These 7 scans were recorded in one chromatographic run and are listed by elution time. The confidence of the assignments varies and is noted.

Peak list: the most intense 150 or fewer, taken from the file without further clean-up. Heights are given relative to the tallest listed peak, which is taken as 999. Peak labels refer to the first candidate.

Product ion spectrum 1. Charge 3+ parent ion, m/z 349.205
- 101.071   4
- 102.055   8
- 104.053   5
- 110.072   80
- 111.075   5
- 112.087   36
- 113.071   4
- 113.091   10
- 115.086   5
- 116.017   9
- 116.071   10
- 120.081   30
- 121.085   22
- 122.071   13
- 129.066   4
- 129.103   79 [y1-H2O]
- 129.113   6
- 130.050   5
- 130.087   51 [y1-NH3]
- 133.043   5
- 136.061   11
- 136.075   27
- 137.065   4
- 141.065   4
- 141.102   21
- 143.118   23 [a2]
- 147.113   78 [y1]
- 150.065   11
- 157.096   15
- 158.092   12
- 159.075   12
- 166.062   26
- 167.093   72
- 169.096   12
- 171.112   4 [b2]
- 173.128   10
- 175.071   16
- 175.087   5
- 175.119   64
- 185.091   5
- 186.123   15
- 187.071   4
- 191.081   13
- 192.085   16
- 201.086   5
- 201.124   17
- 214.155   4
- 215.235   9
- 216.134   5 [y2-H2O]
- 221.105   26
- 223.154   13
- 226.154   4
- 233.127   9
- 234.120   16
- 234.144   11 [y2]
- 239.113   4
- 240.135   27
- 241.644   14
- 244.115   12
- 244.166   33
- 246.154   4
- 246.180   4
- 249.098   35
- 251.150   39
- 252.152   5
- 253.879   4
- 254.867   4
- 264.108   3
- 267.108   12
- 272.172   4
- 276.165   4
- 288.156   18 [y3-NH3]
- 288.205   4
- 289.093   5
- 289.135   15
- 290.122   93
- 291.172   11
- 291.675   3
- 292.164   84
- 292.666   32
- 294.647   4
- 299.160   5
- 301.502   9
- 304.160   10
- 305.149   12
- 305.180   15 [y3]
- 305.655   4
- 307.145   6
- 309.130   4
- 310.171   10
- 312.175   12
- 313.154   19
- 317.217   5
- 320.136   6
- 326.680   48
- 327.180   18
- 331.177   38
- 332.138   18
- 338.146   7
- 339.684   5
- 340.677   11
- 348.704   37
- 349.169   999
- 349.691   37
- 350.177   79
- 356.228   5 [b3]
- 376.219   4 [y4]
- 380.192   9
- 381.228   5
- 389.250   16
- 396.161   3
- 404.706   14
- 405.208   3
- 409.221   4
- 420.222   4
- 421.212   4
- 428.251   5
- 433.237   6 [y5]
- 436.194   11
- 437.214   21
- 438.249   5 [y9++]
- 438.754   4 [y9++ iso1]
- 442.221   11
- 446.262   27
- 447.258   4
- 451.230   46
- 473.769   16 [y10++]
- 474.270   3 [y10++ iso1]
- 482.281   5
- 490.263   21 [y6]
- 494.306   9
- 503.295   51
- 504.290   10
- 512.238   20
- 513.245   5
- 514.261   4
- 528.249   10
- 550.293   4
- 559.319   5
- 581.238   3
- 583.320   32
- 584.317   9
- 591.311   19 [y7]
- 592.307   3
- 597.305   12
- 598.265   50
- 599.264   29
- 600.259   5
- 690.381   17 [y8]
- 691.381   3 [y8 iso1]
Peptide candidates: {"VAK[Carbamidomethyl]VTGGAASK": "40%"}

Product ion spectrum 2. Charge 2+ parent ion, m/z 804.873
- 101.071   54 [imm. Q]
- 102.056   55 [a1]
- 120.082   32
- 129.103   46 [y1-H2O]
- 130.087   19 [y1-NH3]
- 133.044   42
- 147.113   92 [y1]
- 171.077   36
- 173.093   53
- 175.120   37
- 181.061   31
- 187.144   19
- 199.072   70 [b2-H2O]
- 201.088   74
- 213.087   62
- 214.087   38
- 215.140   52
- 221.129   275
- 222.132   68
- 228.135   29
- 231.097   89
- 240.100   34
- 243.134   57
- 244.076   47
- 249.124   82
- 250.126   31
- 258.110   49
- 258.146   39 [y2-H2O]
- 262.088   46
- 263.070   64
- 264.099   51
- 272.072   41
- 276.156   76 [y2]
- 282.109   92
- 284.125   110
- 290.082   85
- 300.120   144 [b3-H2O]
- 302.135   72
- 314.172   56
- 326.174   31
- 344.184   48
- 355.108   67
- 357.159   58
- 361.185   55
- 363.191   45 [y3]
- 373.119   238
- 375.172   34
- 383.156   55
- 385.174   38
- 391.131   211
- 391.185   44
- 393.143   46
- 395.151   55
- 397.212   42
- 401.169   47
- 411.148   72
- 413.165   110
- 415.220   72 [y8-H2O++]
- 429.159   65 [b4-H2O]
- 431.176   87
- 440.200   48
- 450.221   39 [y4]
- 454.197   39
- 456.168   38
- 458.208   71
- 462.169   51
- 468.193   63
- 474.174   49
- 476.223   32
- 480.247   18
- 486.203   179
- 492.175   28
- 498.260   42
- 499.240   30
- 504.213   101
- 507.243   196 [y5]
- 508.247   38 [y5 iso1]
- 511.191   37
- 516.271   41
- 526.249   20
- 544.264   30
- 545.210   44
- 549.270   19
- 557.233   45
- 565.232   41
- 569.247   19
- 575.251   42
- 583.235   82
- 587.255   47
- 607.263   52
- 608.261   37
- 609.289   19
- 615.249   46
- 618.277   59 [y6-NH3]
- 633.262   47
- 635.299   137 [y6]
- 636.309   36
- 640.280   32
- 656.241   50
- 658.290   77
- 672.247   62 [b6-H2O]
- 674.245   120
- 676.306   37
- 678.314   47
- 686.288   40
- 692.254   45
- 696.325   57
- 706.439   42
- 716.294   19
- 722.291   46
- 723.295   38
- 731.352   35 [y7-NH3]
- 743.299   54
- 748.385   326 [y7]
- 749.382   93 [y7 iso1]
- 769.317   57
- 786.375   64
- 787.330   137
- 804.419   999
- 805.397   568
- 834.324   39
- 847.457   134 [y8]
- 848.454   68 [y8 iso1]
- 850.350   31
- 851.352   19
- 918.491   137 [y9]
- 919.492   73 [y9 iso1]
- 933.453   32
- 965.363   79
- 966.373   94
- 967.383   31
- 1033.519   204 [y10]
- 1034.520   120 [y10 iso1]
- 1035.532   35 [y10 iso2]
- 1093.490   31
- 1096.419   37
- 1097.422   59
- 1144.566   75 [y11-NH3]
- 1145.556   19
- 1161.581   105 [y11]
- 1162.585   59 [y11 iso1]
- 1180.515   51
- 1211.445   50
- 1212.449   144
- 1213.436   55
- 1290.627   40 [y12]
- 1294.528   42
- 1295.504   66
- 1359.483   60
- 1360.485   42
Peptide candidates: {"ESTEQDAVLQGSSEK with an M+1 precursor": "99%"}

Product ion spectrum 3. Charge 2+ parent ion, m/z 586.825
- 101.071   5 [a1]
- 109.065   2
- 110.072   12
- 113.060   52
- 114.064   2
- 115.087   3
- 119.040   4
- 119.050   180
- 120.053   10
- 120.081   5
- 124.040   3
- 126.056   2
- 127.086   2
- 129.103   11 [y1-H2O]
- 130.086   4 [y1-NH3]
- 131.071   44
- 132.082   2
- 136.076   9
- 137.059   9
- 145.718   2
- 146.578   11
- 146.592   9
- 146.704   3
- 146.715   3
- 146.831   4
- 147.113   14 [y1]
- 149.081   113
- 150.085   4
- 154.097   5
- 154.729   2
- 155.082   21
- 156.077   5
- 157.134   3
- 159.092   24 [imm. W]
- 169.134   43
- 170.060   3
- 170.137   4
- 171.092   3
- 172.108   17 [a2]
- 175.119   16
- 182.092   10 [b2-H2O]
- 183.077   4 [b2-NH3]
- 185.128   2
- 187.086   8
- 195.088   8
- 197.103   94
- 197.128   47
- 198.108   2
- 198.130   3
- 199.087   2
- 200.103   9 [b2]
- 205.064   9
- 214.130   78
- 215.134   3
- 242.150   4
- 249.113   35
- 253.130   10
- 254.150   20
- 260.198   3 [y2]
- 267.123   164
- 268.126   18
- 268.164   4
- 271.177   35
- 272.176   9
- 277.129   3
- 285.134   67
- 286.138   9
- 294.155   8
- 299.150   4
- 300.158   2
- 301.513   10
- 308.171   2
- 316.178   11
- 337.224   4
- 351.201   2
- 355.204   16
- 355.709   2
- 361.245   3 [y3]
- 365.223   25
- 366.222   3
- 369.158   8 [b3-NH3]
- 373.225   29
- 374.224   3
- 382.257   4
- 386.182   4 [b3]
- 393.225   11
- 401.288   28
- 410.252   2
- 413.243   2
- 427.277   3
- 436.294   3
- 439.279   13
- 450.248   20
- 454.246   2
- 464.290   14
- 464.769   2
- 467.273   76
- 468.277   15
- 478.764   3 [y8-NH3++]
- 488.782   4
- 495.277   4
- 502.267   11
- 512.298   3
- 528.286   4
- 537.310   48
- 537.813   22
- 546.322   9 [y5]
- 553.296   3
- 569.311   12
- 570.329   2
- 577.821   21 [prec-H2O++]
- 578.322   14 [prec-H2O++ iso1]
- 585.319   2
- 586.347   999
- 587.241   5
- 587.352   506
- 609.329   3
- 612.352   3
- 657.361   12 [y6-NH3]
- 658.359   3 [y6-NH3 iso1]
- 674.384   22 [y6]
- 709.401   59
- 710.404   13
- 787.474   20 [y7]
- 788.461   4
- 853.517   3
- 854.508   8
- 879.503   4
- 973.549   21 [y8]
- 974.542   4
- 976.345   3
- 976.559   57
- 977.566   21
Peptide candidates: {"QAWIQNATLK": "90%"}

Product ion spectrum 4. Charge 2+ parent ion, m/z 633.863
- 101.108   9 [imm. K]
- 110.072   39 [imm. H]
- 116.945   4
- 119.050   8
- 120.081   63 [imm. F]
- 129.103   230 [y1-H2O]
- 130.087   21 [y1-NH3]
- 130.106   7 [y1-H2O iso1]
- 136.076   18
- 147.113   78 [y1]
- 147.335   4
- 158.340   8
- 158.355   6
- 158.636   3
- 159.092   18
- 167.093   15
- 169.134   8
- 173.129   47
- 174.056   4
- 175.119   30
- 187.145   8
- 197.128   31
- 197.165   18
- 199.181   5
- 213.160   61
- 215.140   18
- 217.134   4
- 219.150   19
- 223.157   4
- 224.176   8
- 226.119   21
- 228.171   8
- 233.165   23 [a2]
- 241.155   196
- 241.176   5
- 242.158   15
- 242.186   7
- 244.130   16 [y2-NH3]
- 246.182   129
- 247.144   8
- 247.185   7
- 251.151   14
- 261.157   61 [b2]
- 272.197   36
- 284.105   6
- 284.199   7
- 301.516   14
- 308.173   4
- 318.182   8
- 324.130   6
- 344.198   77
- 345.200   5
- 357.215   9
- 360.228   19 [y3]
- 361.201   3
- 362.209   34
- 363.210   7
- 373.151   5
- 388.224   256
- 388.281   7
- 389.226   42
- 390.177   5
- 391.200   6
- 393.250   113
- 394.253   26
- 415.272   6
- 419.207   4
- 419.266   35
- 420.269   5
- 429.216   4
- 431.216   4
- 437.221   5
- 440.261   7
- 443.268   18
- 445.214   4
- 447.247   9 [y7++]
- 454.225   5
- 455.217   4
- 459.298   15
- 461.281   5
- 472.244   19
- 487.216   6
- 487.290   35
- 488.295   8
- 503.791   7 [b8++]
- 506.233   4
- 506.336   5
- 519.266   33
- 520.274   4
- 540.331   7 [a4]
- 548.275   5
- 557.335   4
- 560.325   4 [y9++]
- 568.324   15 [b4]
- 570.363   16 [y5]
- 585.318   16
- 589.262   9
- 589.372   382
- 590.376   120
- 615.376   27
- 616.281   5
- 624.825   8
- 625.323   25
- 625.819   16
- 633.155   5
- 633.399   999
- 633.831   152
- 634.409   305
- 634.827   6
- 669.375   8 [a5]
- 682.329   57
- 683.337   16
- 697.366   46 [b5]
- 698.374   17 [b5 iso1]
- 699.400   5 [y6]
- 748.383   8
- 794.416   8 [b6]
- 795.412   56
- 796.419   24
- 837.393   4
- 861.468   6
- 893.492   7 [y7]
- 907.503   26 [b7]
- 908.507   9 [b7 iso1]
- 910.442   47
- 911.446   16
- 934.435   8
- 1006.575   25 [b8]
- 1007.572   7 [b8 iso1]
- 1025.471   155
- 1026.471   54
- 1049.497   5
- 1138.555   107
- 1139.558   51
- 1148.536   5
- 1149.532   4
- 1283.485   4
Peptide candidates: {"FLLH[Carbamidomethyl]EPIVNK": "75%"}

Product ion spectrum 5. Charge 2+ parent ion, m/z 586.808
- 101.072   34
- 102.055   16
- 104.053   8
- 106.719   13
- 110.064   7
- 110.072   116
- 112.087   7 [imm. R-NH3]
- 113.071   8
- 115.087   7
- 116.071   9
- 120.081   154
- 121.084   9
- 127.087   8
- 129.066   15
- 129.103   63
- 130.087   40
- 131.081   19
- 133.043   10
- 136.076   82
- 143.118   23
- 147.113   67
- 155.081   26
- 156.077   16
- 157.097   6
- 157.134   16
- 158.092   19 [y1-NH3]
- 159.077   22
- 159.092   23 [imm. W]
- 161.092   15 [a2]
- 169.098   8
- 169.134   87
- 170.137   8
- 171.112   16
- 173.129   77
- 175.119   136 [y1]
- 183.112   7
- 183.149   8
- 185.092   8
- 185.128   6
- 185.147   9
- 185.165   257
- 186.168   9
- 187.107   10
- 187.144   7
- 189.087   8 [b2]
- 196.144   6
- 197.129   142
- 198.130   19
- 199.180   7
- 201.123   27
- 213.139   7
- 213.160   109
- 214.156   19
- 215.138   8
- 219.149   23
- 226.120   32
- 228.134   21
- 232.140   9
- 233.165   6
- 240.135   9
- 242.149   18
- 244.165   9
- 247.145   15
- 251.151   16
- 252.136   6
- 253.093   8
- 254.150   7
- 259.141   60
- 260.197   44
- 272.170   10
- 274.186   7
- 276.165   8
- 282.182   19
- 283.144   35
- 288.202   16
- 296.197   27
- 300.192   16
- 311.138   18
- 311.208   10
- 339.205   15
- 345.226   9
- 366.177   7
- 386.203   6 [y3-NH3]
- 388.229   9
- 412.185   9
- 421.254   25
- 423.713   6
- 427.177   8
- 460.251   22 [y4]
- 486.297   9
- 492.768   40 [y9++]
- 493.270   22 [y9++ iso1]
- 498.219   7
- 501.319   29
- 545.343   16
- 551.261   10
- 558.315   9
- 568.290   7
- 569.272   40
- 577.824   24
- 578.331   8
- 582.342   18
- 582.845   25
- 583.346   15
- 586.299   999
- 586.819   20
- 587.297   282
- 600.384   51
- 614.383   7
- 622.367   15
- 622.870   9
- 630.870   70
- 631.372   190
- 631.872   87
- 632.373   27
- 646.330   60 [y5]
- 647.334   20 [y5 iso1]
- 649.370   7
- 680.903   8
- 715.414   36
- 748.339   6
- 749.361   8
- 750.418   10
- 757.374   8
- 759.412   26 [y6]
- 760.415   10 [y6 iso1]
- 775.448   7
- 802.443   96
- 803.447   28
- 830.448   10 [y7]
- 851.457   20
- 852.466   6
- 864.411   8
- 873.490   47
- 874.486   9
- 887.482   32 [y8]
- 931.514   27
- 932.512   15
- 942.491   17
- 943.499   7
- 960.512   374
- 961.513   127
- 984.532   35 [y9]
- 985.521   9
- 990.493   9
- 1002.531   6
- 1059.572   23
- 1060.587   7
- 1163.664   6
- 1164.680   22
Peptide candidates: {"TSPGAIWGLDR": "65%", "TSPGALWGLDR": "20%"}
Mass alone cannot separate the I and L versions.

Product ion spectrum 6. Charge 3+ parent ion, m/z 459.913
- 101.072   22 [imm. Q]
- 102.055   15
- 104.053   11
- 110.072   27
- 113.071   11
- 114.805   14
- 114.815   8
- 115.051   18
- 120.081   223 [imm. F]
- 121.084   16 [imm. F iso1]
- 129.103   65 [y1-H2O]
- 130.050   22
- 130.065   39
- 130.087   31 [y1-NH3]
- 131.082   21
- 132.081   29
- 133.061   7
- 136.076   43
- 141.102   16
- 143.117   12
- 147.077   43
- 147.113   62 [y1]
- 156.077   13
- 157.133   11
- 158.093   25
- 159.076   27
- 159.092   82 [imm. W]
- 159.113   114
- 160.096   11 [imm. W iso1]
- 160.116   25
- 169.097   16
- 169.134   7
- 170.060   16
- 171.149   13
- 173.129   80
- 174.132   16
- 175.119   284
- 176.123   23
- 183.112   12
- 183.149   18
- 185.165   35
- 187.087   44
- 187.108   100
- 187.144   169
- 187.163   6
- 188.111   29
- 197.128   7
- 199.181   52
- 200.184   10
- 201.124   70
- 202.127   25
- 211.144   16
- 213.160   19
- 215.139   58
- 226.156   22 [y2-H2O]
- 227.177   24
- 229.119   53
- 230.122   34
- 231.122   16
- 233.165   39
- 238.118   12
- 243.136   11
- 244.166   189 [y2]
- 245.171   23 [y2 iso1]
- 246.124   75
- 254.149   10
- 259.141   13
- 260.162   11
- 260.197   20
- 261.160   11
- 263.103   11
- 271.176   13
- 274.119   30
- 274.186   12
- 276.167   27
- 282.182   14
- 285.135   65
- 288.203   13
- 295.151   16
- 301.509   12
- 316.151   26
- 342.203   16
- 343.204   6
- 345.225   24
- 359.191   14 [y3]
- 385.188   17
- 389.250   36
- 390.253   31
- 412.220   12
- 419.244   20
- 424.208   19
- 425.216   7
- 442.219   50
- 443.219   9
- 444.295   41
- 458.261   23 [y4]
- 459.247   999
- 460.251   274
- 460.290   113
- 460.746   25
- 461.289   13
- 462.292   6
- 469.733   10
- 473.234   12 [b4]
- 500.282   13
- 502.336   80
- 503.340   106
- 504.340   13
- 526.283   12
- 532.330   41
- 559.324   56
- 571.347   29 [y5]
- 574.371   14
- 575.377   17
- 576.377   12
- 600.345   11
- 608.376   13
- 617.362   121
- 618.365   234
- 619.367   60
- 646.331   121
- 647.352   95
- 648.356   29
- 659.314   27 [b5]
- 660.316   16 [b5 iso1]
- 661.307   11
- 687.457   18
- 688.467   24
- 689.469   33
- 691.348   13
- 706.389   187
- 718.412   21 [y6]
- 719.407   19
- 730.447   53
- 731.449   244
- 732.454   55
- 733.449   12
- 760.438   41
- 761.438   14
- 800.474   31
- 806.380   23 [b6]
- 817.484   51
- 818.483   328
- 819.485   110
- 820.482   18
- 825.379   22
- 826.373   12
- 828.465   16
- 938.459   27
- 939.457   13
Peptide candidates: {"KQDTWFIVDPK with an M+1 precursor": "90%"}

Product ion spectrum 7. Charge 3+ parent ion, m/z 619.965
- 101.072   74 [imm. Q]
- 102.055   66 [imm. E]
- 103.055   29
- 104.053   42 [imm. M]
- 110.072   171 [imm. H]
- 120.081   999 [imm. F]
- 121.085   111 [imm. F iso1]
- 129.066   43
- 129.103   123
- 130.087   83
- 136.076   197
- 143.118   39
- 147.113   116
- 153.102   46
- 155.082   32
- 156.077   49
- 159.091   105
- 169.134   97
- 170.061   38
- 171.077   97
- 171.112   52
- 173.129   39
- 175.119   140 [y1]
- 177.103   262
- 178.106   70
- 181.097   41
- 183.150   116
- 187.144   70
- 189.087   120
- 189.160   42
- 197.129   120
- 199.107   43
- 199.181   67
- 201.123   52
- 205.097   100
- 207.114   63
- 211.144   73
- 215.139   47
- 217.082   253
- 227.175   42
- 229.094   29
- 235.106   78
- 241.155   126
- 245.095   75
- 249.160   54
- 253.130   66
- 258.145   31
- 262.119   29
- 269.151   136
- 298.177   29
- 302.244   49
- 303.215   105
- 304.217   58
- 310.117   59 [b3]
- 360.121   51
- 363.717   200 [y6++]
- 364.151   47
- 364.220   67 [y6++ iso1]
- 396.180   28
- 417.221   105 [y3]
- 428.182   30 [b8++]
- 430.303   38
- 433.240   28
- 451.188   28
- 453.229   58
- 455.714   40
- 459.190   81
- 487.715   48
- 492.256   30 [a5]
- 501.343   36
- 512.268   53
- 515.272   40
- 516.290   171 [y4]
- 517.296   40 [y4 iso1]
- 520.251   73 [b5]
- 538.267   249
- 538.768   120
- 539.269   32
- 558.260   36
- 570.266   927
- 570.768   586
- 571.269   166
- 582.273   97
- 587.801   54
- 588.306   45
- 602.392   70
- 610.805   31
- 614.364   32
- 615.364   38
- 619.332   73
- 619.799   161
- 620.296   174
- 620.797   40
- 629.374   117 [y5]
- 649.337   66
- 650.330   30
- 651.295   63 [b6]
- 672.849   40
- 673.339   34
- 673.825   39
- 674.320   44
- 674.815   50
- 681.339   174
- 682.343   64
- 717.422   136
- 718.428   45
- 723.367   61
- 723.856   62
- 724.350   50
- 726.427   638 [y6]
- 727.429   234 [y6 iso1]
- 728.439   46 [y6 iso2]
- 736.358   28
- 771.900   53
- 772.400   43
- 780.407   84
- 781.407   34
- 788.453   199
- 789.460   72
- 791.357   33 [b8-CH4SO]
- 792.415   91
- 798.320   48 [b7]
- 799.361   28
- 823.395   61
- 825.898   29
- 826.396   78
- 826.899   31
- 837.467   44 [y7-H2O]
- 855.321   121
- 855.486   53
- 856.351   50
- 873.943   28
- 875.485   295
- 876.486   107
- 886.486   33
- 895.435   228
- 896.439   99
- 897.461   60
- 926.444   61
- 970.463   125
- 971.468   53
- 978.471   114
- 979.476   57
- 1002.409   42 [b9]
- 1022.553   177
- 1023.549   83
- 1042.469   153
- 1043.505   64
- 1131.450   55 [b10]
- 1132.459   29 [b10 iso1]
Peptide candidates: {"GDHPIMM[Oxidation]GFEPLVNQR with an M+1 precursor": "95%"}

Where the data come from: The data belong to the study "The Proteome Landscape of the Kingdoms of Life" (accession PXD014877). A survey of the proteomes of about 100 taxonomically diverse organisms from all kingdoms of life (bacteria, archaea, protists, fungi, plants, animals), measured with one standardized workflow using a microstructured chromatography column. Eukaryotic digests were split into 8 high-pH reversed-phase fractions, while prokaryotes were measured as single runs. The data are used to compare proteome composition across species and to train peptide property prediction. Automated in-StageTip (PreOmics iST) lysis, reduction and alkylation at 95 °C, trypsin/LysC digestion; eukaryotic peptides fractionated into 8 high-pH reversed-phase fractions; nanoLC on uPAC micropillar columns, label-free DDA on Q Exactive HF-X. Conditions of this sample: organism: Gallus gallus; fraction: high-pH fraction 7. enzyme=trypsin. MS/MS fragmentation: HCD.